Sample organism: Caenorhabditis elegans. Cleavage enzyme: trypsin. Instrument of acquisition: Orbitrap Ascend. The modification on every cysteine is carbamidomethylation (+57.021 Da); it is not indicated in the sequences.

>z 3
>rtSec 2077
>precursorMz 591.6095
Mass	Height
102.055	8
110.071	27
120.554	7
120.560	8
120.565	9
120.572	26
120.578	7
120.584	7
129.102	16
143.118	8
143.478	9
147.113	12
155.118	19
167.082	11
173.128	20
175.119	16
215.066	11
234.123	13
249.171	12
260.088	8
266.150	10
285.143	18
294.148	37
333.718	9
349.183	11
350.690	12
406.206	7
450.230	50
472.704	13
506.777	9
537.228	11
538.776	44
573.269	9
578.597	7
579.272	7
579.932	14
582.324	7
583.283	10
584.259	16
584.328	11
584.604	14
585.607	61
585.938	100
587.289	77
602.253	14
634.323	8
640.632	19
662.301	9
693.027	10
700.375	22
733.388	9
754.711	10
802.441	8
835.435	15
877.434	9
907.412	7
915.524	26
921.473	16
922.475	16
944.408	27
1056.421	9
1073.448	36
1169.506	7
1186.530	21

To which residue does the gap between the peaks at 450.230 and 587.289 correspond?
The gap is 137.059, which matches histidine (H), residue mass 137.059.

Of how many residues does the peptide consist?
15 residues in total.

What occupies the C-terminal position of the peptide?
That is arginine (R).

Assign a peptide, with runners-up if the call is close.
1. QSRDDINDEIHTSSR [0.99]

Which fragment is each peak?
* 102.055 = immonium E
* 110.071 = immonium H
* 175.119 = y1
* 285.143 = y5-H2O^2+
* 294.148 = y5^2+
* 349.183 = y3
* 350.690 = y6^2+
* 406.206 = y7-H2O^2+
* 450.230 = y4
* 472.704 = b8^2+
* 537.228 = b9^2+
* 585.607 = prec-H2O^3+
* 585.938 = prec-NH3^3+
* 587.289 = y5
* 602.253 = b5
* 662.301 = b11^2+
* 700.375 = y6
* 944.408 = b8
* 1056.421 = b9-NH3
* 1073.448 = b9
* 1169.506 = b10-NH3
* 1186.530 = b10